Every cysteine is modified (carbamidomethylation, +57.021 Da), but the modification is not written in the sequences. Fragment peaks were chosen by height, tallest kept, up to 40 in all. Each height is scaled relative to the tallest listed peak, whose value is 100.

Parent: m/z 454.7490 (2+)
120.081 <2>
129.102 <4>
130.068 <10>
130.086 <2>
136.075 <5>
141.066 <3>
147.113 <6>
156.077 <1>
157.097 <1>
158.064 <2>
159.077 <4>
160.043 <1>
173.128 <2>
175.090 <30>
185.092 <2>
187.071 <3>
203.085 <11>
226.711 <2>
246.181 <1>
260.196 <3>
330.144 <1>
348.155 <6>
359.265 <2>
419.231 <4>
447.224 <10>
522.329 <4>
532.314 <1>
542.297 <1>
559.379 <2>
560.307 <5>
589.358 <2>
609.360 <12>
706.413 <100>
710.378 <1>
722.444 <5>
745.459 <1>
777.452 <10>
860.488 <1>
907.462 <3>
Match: MAPSYVLK
Conf.: 0.99
Modifications: none
Chemical formula: C42H69N9O11S
Monoisotopic mass: 907.4837 Da
Precursor mass error: -0.3 ppm
Cleavages seen: 7 of 7
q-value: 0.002
Organism: Homo sapiens
Residues the ladder does not order: none
Peak labels: 706.41: y6, 175.09: a2, 609.36: y5, 203.09: b2, 777.45: y7, 447.22: PSYV internal, 147.11: y1, 348.16: PSY internal, 136.08: Imm-Y, 560.31: PSYVL internal, 129.10: y1-18, 522.33: y4, 260.20: y2, 130.09: y1-17, 359.27: y3, 185.09: PS internal, 157.10: PS-28 internal, 330.14: PSY-18 internal

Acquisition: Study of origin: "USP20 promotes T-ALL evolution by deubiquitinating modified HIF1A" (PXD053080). The sample originates from Homo sapiens. Experimental condition: material: cell lysate immunoprecipitate; genotype: USP20-Flag overexpression; treatment: anti-Flag (USP20-Flag) pull-down. Proteins were subjected to digestion with trypsin. Spectra were acquired on Orbitrap Exploris 480. These are deconvoluted peaks, so an ion of higher charge, the precursor included, can appear at its 1+ m/z.